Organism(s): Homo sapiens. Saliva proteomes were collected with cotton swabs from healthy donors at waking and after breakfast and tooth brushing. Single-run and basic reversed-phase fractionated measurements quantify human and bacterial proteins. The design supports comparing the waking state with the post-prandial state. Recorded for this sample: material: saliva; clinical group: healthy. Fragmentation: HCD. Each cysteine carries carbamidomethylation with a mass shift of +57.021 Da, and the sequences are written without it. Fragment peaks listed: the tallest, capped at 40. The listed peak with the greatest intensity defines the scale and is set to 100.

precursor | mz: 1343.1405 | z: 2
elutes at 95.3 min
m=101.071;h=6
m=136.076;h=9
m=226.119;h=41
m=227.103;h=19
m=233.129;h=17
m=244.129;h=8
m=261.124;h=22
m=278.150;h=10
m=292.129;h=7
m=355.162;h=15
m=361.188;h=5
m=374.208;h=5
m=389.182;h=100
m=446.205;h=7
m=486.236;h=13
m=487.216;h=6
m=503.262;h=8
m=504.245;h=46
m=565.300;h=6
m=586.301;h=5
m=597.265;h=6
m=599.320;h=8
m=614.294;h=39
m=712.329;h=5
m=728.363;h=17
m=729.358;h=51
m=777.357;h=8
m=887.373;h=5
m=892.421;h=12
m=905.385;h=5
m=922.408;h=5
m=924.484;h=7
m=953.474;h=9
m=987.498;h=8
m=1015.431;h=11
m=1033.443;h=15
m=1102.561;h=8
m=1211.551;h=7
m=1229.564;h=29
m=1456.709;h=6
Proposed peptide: FGYGYGPYQPVPEQPLYPQPYQP
Assignment confidence: 0.90
Competing matches: none in contention
Modified residues: none; Elemental formula: C131H173N27O35; Calculated mass: 2684.2587 Da; Error: +2.9 ppm; Precursor neutral mass: 2684.266 Da; Order not fixed by the main ion series: F1-Y8, P10-V11, P12-Q14, P15-L16, P18-Q19, P20-Y21, Q22-P23
Ion assignments: 101.071: Imm-Q, 136.076: Imm-Y, 226.119: y2-H2O, 227.103: y2-NH3, 244.129: y2, 355.162: int. PEQ, 374.208: int. PLY, 389.182: y3-H2O, 446.205: int. GPYQ, 486.236: y4-H2O, 487.216: y4-NH3, 504.245: y4, 565.300: int. PEQPL, 599.320: int. PLYPQ, 614.294: int. PQPYQ, 712.329: y6-NH3, 728.363: int. PEQPLY, 729.358: y6, 887.373: b8-H2O, 892.421: y7, 905.385: b8, 1015.431: b9-H2O, 1033.443: b9, 1102.561: y9, 1211.551: b11-H2O, 1229.564: b11, 1456.709: y12